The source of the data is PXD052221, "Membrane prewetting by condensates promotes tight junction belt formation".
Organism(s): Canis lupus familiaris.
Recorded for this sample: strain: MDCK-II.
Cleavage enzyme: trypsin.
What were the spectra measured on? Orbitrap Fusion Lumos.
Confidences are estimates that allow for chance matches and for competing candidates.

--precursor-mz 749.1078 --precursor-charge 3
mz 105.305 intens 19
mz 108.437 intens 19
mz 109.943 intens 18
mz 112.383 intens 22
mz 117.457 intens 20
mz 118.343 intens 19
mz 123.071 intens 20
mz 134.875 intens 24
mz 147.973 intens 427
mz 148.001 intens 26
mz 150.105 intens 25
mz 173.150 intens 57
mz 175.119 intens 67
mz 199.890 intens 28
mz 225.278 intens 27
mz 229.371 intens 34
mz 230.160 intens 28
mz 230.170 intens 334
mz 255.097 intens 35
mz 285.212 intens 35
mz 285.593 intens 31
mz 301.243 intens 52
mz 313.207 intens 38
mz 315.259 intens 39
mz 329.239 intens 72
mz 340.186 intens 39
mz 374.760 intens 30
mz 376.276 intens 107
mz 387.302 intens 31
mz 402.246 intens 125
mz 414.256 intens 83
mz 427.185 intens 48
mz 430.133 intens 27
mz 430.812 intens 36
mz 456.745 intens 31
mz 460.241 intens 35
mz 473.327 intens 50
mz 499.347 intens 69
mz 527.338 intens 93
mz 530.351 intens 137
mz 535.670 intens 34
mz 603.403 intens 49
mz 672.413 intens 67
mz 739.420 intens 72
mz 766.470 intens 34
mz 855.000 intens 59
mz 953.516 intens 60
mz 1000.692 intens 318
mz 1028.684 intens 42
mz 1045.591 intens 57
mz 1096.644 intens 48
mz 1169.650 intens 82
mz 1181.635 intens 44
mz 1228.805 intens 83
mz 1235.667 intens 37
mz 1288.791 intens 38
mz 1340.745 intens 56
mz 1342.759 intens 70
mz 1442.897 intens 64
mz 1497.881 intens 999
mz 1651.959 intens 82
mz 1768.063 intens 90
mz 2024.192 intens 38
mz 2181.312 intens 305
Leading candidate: [TMT6plex]-M[Oxidation]TLPDVDLDLK[TMT6plex]GPK[TMT6plex] (prob. 0.99)
Modifications: a TMT 6/10/11-plex tag on the N-terminus, oxidation on M1, a TMT 6/10/11-plex tag on K11 and a TMT 6/10/11-plex tag on K14 | Calculated mass: 2244.3008 Da | Explained intensity: 32% | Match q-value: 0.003 | Precursor neutral mass: 2244.302 Da | Residues the ladder does not order: M1-T2, L3-D5, L8-D9, L10-K11
Ion assignments: y1 376.28; y2 473.33; y3 530.35; y5 1000.69; y7 1228.81; y8^2+ 672.41; y9 1442.90; y12 1768.06; b2-CH4SO 414.26; b2-H2O 460.24; b3-CH4SO 527.34; b5-CH4SO 739.42; b7-CH4SO 953.52; b11-CH4SO 1651.96; cleaved tag 230.17